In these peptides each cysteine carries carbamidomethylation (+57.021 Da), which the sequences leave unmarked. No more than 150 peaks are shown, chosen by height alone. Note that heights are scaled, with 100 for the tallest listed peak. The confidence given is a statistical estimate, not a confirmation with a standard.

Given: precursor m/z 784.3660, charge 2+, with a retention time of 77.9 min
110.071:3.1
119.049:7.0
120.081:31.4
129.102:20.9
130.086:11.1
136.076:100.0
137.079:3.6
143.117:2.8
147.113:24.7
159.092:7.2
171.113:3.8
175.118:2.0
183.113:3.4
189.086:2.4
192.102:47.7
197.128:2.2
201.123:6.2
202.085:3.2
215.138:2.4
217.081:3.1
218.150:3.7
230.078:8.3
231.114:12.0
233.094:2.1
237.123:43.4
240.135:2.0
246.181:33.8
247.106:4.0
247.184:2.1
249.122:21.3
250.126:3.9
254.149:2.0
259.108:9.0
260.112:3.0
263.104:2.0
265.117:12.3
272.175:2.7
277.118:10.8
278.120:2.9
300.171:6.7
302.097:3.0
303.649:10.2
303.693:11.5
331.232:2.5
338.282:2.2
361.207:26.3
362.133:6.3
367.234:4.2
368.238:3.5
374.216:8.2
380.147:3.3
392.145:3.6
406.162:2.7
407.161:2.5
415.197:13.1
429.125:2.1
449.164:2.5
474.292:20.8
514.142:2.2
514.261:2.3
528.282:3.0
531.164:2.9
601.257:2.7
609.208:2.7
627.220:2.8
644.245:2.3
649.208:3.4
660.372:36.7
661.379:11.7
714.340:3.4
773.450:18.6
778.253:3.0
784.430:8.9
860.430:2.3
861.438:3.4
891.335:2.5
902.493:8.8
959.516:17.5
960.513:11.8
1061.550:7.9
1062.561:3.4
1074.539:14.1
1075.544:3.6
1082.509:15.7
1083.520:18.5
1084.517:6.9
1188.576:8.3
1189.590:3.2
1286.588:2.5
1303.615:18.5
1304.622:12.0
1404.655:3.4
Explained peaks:
- y1 +K, 147.113
- y2 +V, 246.181
- y3 +D, 361.207
- y4 +L, 474.292
- y5 +W, 660.372
- y6 +I, 773.450
- y7 +E, 902.493
- y8 +G, 959.516
- y9 +D, 1074.539
- y10 +N, 1188.576
- y11 +D, 1303.615
- y12 +T, 1404.655
- b2 +YT, 265.117
- b3 +D, 380.147
- b5 +ND, 609.208
- y1-H2O, 129.102
- y1-NH3, 130.086
- y11-NH3, 1286.588
- b2-H2O, 247.106
- b3-H2O, 362.133
- b6-NH3, 649.208
- b7-NH3, 778.253
- b8-NH3, 891.335
- a2, 237.123
- int TD-CO, 189.086
- int TD, 217.081
- int DN, 230.078
- int IW-CO, 272.175
- int IW, 300.171
- int DGE, 302.097
- int WLD, 415.197
- int WLDV, 514.261
- int IWLD, 528.282
- imm(Y), 136.076
- imm(W), 159.092
- imm(Y) 13C, 137.079
- y2 13C, 247.184
- y5 13C, 661.379
- y8 13C, 960.513
- y9 13C, 1075.544
- y11 13C, 1304.622
Peptide candidates:
#1 YTDNDGEIWLDVK (prob. 99%)
Modifications: none
Precursor error: -1.8 ppm
Share of listed intensity explained: 62%
Backbone bonds with an ion: 12 of 12
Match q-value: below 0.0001
Species: Streptococcus mutans

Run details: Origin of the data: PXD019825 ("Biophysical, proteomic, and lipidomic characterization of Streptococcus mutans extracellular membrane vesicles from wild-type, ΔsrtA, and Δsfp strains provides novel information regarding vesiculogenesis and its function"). The sample was obtained from Streptococcus mutans serotype C. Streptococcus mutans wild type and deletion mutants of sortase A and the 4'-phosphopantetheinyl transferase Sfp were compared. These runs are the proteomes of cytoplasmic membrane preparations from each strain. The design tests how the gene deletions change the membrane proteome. Recorded for this sample: material: cytoplasmic membrane; medium: Terleckyj defined medium; genotype: wild type. The proteins underwent trypsin digestion. Instrument: Q Exactive HF.